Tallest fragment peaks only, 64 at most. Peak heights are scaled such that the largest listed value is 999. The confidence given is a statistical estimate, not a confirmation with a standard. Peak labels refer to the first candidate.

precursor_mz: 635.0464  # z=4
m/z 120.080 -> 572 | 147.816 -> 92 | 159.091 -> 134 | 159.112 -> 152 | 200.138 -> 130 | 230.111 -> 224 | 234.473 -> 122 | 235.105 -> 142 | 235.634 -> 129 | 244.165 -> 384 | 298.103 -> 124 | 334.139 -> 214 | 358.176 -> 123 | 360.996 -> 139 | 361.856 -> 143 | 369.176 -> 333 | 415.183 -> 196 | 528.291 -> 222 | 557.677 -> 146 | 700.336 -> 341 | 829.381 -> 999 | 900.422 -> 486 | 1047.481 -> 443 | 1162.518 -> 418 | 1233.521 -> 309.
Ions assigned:
| m/z | ion |
|---|---|
| 120.080 | imm F |
| 159.091 | imm W |
| 230.111 | int(TQ) |
| 244.165 | y2 |
| 298.103 | b3-H2O |
| 334.139 | int(FAD) |
| 415.183 | b4 |
| 528.291 | y4 |
| 700.336 | y6 |
| 829.381 | b7 |
| 900.422 | y8 |
| 1047.481 | y9 |
| 1162.518 | y10 |
Candidate sequences:
1) EDAVWDLTQVFADFAEGDFHPK, probability 90%
Mods: none
Mass error: +0.7 ppm
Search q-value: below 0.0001
From protein: Uncharacterized protein SAV0968 (SAV0968, Q99VC2)
Neutral mass: 2536.156 Da
Residues whose order the peaks leave open: E1-V4, W5-L7, T8-A12, A15-E16, G17-D18, F19-H20, P21-K22

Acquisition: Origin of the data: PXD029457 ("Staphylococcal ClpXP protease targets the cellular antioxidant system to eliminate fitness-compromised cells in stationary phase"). The sample was sourced from Staphylococcus aureus. Protease used: trypsin. Instrument for these spectra: Orbitrap Fusion Lumos.